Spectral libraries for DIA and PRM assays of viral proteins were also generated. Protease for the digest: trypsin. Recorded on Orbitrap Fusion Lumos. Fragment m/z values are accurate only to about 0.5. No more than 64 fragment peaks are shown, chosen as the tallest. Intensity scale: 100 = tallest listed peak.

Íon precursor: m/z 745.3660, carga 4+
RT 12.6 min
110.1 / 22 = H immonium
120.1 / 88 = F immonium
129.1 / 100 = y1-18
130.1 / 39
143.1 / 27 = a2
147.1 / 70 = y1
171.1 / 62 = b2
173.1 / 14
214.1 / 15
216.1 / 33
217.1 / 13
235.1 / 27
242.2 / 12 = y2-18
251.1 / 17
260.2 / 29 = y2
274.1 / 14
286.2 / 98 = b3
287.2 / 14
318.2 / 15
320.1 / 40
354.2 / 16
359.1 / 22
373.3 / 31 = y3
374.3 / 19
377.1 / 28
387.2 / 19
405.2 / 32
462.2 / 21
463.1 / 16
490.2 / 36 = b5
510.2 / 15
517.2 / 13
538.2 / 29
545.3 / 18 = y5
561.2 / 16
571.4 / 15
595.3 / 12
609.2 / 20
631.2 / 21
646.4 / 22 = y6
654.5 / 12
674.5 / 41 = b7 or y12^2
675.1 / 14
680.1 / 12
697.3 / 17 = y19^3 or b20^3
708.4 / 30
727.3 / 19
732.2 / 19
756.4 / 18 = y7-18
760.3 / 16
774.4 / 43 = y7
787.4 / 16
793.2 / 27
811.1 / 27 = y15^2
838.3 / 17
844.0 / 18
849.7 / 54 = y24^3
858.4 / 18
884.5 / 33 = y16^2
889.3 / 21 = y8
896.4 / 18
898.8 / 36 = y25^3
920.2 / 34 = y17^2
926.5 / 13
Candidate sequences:
1. IGDFGLATDHLAFSADSKQDDQTGDLIK	99%
Modifications: none | Theoretical neutral mass: 2977.4305 Da | Error: +1.5 ppm | Intensity explained: 54% | Bonds covered: 14 of 27 | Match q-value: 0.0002